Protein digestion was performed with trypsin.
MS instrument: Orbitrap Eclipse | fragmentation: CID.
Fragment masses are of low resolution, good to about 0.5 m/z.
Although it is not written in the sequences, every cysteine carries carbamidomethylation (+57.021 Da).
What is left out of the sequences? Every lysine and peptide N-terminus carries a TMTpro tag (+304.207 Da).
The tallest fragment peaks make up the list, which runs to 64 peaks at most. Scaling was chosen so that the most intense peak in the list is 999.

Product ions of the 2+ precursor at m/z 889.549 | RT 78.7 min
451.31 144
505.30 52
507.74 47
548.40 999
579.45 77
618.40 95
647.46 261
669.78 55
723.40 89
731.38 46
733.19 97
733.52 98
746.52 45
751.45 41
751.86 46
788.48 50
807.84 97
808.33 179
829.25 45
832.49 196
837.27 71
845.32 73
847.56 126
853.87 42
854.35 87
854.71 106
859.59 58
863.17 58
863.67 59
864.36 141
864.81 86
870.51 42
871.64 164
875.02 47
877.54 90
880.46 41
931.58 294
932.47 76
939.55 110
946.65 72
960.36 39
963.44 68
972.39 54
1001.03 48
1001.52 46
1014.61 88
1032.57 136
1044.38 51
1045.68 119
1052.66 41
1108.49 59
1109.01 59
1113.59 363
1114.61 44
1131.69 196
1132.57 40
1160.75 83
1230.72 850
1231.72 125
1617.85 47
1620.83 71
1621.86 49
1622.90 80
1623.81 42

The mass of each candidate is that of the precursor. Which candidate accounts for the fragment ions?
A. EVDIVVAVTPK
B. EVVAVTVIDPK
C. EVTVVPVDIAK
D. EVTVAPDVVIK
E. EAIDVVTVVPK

Answer E: EAIDVVTVVPK.

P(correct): 99%
Peak identities:
y1 451.31
y2 548.40
y3 647.46
y4 746.52
y5 847.56
y6 946.65
y7 1045.68
y8 1160.75
b2 505.30
b3 618.40
b4 733.52
b5 832.49
b6 931.58
b7 1032.57
b8 1131.69
b9 1230.72
b7-18 1014.61
b8-18 1113.59
b6 M+1 932.47
b8-18 M+1 1114.61
b8 M+1 1132.57
b9 M+1 1231.72